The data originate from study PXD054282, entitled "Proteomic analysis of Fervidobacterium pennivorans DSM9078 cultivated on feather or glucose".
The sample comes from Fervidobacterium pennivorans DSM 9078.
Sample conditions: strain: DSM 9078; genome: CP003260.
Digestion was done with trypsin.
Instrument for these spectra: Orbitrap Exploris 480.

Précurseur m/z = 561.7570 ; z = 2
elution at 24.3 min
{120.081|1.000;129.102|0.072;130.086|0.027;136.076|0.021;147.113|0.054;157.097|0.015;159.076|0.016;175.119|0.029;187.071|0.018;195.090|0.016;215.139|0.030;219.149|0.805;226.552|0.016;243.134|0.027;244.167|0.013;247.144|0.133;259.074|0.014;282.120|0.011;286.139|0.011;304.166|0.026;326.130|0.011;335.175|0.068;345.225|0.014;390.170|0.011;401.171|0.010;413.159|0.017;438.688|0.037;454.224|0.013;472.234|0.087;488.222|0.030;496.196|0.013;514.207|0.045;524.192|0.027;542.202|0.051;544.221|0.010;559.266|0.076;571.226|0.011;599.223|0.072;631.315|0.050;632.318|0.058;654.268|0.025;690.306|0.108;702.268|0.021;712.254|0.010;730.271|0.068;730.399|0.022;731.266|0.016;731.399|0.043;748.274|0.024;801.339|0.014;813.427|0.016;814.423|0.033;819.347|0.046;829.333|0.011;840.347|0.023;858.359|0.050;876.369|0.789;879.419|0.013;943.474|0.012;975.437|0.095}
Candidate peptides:
  FVGEMSHGMK [confident]
Chemical formula: C48H75N13O14S2 | Precursor mass error: -0.3 ppm | Share of listed intensity explained: 81% | Source protein: ABC-type multidrug transport system, ATPase component (Ferpe_0801, H9UBM4) | Neutral mass: 1121.499 Da
Peak identities: 120.081 -> imm(F), 129.102 -> y1-18, 130.086 -> y1-17, 147.113 -> y1, 157.097 -> internal-VG, 159.076 -> internal-GE-28, 187.071 -> internal-GE, 219.149 -> a2, 247.144 -> b2, 282.120 -> internal-SHG, 286.139 -> internal-VGE, 304.166 -> b3, 326.130 -> internal-HGM, 335.175 -> y3, 401.171 -> y7-18(2+), 413.159 -> internal-MSHG, 438.688 -> y8(2+), 454.224 -> y4-18, 472.234 -> y4, 488.222 -> y9(2+), 559.266 -> y5, 690.306 -> y6, 801.339 -> y7-18, 819.347 -> y7, 858.359 -> y8-18, 876.369 -> y8, 975.437 -> y9